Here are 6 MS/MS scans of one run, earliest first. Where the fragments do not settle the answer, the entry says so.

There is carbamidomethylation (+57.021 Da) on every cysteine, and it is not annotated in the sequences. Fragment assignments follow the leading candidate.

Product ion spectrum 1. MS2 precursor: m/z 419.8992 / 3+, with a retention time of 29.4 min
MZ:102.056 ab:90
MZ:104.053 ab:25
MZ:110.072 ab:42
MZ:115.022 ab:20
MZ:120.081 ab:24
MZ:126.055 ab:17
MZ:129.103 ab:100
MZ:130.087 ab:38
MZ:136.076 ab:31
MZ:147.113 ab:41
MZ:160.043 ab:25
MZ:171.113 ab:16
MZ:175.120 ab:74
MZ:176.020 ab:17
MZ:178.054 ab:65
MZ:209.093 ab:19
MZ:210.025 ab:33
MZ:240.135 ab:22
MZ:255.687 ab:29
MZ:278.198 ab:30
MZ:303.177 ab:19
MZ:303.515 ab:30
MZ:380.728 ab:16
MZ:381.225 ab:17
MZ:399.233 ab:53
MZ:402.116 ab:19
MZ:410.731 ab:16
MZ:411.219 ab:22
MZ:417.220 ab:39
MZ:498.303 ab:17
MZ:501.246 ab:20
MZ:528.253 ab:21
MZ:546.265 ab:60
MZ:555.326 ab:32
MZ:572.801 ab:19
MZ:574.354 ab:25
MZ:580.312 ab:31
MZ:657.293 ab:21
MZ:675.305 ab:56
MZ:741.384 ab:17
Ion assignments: 175.120 (y1 +R), 303.177 (y2 +Q), 417.220 (y3 +N), 546.265 (y4 +E), 675.305 (y5 +E), 572.801 (y9²⁺), 528.253 (y4-H2O), 657.293 (y5-H2O), 102.056 (immonium E)
Top candidate: IKELVEENQR (secure)
Cleavages seen: 6 of 9
Protein match: DNA replication initiation control protein YabA (KB449_31180, A0ABT6TUJ1)
Measured neutral mass: 1256.676 Da
Order taken from the database: K2-V5

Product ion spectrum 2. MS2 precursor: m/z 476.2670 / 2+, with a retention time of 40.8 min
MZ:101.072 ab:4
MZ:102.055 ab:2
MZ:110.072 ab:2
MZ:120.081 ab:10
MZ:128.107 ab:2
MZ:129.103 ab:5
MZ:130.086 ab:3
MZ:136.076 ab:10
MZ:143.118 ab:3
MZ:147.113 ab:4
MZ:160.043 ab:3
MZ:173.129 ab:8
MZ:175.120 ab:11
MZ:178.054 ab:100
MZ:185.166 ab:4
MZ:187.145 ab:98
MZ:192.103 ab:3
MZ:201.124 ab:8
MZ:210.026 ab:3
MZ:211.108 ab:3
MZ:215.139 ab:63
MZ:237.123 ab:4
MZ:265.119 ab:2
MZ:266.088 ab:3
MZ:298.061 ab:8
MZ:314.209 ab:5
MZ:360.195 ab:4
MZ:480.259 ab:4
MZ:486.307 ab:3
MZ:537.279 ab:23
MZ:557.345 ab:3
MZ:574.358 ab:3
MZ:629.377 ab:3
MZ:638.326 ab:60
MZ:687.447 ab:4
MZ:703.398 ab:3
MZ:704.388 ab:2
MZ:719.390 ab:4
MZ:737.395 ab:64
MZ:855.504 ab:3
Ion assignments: 175.120 (y1 +R), 480.259 (y4 +ASF), 537.279 (y5 +G), 737.395 (y7 +SL), 215.139 (b2 +TL), 719.390 (y7-H2O), 360.195 (y7-H2O²⁺), 187.145 (a2), 173.129 (internal LS-CO), 201.124 (internal LS), 314.209 (internal LSL), 120.081 (immonium F)
Top candidate: TLSLGASFR (uncertain)
Measured neutral mass: 950.519 Da

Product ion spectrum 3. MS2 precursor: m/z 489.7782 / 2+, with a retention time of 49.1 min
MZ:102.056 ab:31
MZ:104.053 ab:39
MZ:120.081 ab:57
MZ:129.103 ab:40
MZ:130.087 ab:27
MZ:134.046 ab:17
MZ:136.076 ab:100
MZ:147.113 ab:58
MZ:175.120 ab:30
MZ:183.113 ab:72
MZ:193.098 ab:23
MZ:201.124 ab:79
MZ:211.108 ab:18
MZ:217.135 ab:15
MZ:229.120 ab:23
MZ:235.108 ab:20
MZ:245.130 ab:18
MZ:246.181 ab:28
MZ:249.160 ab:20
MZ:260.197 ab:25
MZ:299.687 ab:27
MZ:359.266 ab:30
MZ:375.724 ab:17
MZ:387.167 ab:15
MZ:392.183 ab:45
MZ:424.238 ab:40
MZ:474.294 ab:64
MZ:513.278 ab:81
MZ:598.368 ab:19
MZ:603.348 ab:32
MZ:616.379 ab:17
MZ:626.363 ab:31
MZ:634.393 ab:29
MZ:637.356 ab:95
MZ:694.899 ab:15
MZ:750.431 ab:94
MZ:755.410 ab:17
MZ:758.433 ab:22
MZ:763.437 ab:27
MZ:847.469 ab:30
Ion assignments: 147.113 (y1 +K), 246.181 (y2 +V), 359.266 (y3 +I), 474.294 (y4 +D), 637.356 (y5 +Y), 375.724 (y6²⁺ +L), 229.120 (b2 +EV), 129.103 (y1-H2O), 130.087 (y1-NH3), 211.108 (b2-H2O), 102.056 (a1), 201.124 (a2), 392.183 (internal LYD), 136.076 (immonium Y)
Top candidate: EVLYDIVK (probable)
Cleavages seen: 6 of 7
Measured neutral mass: 977.542 Da
Order taken from the database: E1-V2

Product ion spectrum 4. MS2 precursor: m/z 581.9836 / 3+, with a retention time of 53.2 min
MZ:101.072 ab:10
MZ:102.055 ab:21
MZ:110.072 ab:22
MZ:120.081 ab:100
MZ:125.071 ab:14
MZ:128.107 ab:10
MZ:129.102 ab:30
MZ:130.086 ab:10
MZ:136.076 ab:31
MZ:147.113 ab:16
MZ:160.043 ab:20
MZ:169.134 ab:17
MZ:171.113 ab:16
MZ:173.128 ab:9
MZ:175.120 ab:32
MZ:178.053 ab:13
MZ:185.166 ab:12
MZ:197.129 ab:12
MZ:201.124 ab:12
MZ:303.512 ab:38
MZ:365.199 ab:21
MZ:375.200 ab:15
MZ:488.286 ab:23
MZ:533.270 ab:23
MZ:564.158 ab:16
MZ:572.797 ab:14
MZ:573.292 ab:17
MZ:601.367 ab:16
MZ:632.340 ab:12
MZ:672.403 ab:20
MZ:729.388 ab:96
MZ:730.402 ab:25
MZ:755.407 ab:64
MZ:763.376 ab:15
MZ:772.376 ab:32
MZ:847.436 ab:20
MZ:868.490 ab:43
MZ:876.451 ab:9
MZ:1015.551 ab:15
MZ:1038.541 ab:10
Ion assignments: 175.120 (y1 +R), 533.270 (y5), 632.340 (y6 +V), 729.388 (y7 +P), 365.199 (y7²⁺), 876.451 (y8 +F), 755.407 (b7), 868.490 (b8 +I), 1015.551 (b9 +F), 169.134 (internal PV-CO), 197.129 (internal PV), 102.055 (immonium E), 120.081 (immonium F)
Top candidate: VRGDVVEIFPVSVGDR (probable)
Cleavages seen: 6 of 15
Protein match: UvrABC system protein B (uvrB, A0ABT6TU65)
Measured neutral mass: 1742.929 Da
Order taken from the database: V1-E7, S12-D15

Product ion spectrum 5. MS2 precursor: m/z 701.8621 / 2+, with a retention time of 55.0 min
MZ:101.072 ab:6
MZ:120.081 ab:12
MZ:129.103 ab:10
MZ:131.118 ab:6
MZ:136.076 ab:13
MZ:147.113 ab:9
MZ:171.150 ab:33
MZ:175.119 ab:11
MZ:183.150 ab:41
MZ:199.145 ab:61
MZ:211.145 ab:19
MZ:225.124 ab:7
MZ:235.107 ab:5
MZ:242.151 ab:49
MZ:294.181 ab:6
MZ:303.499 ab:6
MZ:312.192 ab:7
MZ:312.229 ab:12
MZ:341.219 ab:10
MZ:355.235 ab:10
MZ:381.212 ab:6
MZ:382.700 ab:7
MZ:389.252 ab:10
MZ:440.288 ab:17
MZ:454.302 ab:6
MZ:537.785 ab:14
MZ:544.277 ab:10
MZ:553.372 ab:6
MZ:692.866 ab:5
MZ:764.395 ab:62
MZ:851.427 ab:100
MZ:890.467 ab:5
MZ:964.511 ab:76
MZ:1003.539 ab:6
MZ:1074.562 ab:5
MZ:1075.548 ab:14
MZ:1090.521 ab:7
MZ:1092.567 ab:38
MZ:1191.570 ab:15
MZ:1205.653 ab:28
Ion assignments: nothing assigned
Top candidate: not identified
Measured neutral mass: 1401.710 Da

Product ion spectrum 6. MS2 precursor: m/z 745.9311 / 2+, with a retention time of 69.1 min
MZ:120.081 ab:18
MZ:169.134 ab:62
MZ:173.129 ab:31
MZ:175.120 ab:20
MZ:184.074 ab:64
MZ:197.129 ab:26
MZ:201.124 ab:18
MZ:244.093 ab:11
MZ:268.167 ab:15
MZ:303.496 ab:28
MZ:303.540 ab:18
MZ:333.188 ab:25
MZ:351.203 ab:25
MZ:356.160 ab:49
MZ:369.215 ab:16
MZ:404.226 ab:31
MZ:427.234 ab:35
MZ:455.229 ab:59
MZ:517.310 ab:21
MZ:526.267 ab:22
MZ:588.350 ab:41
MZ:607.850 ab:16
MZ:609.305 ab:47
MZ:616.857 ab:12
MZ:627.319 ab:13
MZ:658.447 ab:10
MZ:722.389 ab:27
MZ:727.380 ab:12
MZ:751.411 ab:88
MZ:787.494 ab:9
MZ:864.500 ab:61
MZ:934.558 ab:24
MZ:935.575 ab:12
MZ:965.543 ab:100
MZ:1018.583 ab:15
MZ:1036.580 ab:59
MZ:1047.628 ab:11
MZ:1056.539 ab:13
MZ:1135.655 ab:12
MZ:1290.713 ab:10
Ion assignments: 658.447 (y6), 787.494 (y7 +E), 934.558 (y8 +F), 1047.628 (y9 +L), 588.350 (y10²⁺ +Q), 1290.713 (y11 +D), 201.124 (b2 +SI), 173.129 (a2), 120.081 (immonium F)
Top candidate: SIDQLFEAILTLK (favoured)
Measured neutral mass: 1489.848 Da

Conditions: Origin (species): Cohnella sp. A xanthan-degrading Cohnella sp. isolate from spoiled food thickener was grown on LB, glucose mineral medium or xanthan mineral medium. Culture supernatant secretomes (three biological replicates per medium) were compared by label-free proteomics to find xanthan-induced enzymes, leading to the xanthanase CspXan9 and its novel CBM66 xanthan-binding module. Protease for the digest: trypsin. The instrument was Q Exactive HF, and the fragmentation method was HCD.